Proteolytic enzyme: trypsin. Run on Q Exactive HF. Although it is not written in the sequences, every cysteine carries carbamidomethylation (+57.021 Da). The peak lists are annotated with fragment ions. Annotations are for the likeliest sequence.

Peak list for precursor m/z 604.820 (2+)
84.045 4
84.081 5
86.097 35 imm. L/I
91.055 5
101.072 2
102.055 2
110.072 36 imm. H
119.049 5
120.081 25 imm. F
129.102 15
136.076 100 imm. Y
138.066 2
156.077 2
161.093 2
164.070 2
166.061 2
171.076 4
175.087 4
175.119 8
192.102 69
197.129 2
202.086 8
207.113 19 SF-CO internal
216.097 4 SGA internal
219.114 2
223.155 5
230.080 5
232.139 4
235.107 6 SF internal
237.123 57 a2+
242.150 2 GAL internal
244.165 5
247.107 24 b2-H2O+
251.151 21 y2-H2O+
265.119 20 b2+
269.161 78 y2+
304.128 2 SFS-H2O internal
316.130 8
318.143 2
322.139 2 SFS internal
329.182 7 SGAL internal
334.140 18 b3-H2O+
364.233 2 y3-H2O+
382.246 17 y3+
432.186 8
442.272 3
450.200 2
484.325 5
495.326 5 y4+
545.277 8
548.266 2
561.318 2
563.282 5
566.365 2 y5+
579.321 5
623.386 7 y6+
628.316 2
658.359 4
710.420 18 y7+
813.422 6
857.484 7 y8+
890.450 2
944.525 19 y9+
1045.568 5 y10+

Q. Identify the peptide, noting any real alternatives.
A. YTSFSGALIHL
Confidence: secure, 99%
Lower-ranked matches: nothing close

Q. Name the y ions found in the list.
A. y2, y3, y4, y5, y6, y7, y8, y9 and y10.